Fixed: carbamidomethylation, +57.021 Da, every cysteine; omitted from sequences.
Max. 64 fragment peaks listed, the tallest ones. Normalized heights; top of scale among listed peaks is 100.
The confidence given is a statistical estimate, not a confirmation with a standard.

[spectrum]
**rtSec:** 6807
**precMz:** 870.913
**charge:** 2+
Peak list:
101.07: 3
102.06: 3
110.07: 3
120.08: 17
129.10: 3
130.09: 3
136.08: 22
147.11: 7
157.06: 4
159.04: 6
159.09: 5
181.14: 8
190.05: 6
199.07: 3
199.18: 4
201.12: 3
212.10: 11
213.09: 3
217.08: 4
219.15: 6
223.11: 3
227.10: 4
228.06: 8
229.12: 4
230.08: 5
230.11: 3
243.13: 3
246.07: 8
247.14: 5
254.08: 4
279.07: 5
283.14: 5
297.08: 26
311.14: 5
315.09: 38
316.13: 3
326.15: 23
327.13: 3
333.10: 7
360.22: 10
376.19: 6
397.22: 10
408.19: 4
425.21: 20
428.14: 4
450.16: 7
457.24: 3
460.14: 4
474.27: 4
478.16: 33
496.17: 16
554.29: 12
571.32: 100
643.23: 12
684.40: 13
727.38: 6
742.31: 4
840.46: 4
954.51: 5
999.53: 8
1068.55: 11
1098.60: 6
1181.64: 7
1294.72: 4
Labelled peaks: 147.11 is y1, 360.22 is y3, 474.27 is y4, 571.32 is y5, 684.40 is y6, 999.53 is y8, 1098.60 is y9, 159.04 is b1, 246.07 is b2, 333.10 is b3, 496.17 is b4, 643.23 is b5, 742.31 is b6, 129.10 is y1-H2O, 130.09 is y1-NH3, 457.24 is y4-NH3, 554.29 is y5-NH3, 228.06 is b2-H2O, 315.09 is b3-H2O, 478.16 is b4-H2O, 201.12 is int VE-CO, 212.10 is int PN, 219.15 is int FV-CO, 229.12 is int VE, 247.14 is int FV, 283.14 is int YF-CO, 311.14 is int YF, 316.13 is int EW, 326.15 is int PNN, 376.19 is int FVE, 425.21 is int PNNV, 102.06 is imm E, 120.08 is imm F, 136.08 is imm Y, 159.09 is imm W
Candidates, best first:
  [+43.0058]-N[+0.9840]SSYFVEWIPNNVK (high)
Residues whose order the peaks leave open: E7-W8, N12-V13

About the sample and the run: Organism: Homo sapiens. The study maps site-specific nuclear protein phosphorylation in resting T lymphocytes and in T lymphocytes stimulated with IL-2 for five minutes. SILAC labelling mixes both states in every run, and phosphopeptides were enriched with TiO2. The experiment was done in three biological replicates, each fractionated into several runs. Sample conditions: material: T lymphocyte nuclei; extract: TiO2 phosphopeptide enrichment; silac mix: resting vs IL-2 stimulated 5 min. enzyme=trypsin. Fragmentation technique: HCD.